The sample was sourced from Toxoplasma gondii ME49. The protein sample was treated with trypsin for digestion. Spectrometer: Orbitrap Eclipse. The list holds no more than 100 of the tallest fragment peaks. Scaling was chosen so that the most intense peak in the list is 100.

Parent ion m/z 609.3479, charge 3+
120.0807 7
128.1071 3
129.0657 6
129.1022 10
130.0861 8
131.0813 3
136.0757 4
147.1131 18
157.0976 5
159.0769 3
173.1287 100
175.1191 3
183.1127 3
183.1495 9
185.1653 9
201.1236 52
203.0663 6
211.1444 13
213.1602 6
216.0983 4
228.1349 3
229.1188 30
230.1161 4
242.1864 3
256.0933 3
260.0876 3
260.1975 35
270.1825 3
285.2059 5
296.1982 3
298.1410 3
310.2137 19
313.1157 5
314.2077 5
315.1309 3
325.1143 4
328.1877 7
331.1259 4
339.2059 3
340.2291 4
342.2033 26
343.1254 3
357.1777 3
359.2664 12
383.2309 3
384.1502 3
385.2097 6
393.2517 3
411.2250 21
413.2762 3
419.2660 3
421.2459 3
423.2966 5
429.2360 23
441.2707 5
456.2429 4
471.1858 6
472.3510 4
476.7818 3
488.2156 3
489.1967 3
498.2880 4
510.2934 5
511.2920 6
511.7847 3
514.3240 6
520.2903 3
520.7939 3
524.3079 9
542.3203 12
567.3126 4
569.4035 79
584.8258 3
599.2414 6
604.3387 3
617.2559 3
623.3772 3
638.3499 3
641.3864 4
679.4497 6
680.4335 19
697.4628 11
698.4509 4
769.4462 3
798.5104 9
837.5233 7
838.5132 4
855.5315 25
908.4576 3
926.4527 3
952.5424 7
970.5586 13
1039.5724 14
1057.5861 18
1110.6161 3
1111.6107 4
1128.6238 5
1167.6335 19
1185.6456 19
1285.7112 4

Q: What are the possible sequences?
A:
  SIIDLVGASDGTQPLVLK: 99%

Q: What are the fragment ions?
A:
* 129.07 = internal-GA
* 129.10 = y1-H2O
* 130.09 = y1-NH3
* 131.08 = internal-AS-CO
* 147.11 = y1
* 157.10 = internal-VG
* 159.08 = internal-AS
* 173.13 = a2
* 183.11 = b2-H2O
* 183.15 = internal-PL-CO
* 185.17 = internal-LV-CO
* 201.12 = b2
* 203.07 = internal-SD
* 211.14 = internal-PL
* 213.16 = internal-LV
* 216.10 = internal-GAS
* 228.13 = internal-VGA
* 229.12 = internal-ID
* 230.12 = internal-TQ
* 242.19 = y2-H2O
* 260.09 = internal-SDG
* 260.20 = y2
* 270.18 = internal-LVG
* 285.21 = y5^2
* 296.20 = b3-H2O
* 310.21 = internal-PLV
* 314.21 = b3
* 328.19 = internal-DLV
* 331.13 = internal-GASD
* 339.21 = internal-QPL
* 342.20 = internal-IID
* 359.27 = y3
* 385.21 = internal-DLVG
* 411.23 = b4-H2O
* 419.27 = y8-H2O^2
* 423.30 = internal-PLVL
* 429.24 = b4
* 441.27 = internal-IDLV
* 472.35 = y4
* 476.78 = y9-H2O^2
* 514.32 = a5
* 520.29 = y10-H2O^2
* 520.79 = y10-H2O^2+i
* 524.31 = b5-H2O
* 542.32 = b5
* 569.40 = y5
* 623.38 = b6-H2O
* 641.39 = b6
* 680.43 = y6-NH3
* 697.46 = y6
* 769.45 = b8
* 798.51 = y7
* 837.52 = y8-H2O
* 855.53 = y8
* 952.54 = y9-H2O
* 970.56 = y9
* 1039.57 = y10-H2O
* 1057.59 = y10
* 1110.62 = y11-H2O
* 1111.61 = y11-NH3
* 1128.62 = y11
* 1167.63 = y12-H2O
* 1185.65 = y12

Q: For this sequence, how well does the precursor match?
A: m/z (calc) = 609.3472; error = +1.2 ppm.

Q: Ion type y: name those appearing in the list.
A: y1, y2, y3, y4, y5, y6, y7, y8, y9, y10, y11 and y12.

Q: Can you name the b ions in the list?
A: b2, b3, b4, b5, b6 and b8.

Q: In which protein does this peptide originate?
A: Rhoptry neck protein RON8 (RON8, S8F1T4), residues 2610 to 2627.